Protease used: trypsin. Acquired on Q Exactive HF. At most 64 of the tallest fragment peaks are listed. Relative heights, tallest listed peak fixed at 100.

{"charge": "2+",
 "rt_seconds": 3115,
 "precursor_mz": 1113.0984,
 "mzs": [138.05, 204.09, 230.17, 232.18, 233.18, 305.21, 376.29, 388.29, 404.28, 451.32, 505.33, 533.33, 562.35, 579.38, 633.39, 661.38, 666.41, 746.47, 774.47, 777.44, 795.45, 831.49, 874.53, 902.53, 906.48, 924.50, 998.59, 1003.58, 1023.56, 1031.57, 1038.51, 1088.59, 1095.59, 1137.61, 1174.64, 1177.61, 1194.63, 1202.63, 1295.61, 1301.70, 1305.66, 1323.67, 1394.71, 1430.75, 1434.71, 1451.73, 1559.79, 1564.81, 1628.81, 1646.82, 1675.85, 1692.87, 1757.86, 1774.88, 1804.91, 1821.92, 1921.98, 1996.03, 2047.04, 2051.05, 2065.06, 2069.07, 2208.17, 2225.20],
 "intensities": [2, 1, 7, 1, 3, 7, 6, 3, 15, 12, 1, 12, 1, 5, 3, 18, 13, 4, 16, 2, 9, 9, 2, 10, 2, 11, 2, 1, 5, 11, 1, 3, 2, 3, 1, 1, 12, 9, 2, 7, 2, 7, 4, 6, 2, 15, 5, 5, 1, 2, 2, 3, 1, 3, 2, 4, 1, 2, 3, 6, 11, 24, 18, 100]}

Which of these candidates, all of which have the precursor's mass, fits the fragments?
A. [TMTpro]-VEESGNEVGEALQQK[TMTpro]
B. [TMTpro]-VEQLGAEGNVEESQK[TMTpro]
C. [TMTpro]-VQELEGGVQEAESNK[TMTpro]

B

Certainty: 99%
Explained peaks:
305.21 tag ion
376.29 a1
404.28 b1
451.32 y1
505.33 a2
533.33 b2
562.35 y2-NH3
579.38 y2
633.39 a3
661.38 b3
666.41 y3
746.47 a4
774.47 b4
777.44 y4-H2O
795.45 y4
831.49 b5
874.53 a6
902.53 b6
906.48 y5-H2O
924.50 y5
1003.58 a7
1023.56 y6
1031.57 b7
1088.59 b8
1137.61 y7
1174.64 a9
1177.61 y8-NH3
1194.63 y8
1202.63 b9
1301.70 b10
1305.66 y9-H2O
1323.67 y9
1394.71 y10
1430.75 b11
1434.71 y11-NH3
1451.73 y11
1559.79 b12
1564.81 y12
1628.81 b13-H2O
1646.82 b13
1675.85 y13-NH3
1692.87 y13
1757.86 b14-NH3
1774.88 b14
1821.92 y14
2225.20 p